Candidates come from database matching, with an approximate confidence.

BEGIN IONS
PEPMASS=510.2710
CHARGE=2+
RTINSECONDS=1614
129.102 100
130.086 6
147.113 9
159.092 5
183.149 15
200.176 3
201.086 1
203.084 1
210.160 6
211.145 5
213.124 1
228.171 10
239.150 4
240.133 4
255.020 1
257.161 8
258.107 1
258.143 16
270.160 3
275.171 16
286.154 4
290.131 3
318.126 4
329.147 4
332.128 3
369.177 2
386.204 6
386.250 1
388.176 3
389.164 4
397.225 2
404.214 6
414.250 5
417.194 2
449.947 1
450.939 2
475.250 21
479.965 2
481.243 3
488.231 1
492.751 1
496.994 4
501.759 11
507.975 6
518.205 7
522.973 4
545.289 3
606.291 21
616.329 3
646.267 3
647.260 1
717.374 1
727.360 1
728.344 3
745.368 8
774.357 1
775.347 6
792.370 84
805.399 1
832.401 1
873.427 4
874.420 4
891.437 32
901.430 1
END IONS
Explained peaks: 147.113 = y1 +K; 275.171 = y2 +Q; 404.214 = y3 +E; 475.250 = y4 +A; 606.291 = y5 +M; 792.370 = y6 +W; 891.437 = y7 +V; 228.171 = b2 +KV; 414.250 = b3 +W; 545.289 = b4 +M; 616.329 = b5 +A; 745.368 = b6 +E; 873.427 = b7 +Q; 129.102 = y1-H2O; 130.086 = y1-NH3; 257.161 = y2-H2O; 258.143 = y2-NH3; 386.204 = y3-H2O; 774.357 = y6-H2O; 775.347 = y6-NH3; 388.176 = y6-NH3++; 210.160 = b2-H2O; 211.145 = b2-NH3; 397.225 = b3-NH3; 727.360 = b6-H2O; 728.344 = b6-NH3; 200.176 = a2; 717.374 = a6; 501.759 = p-NH3++; 201.086 = internal-AE; 203.084 = internal-MA; 258.107 = internal-EQ; 286.154 = internal-VW; 290.131 = internal-WM-CO; 318.126 = internal-WM; 329.147 = internal-AEQ; 332.128 = internal-MAE; 389.164 = internal-WMA; 417.194 = internal-VWM; 488.231 = internal-VWMA; 518.205 = internal-WMAE; 159.092 = Imm-W
Putative IDs:
- KVWMAEQK, probability 0.99
PTMs: none
Molecular formula: C46H74N12O12S
Precursor error: +0.5 ppm
Matched intensity: 87%
Protein match: Corepressor interacting with RBPJ 1 (CIR1, Q86X95)
Location: 24-31
Observed mass: 1018.527 Da

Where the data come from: Source organism: Homo sapiens. Protease: trypsin. Fragmentation | HCD.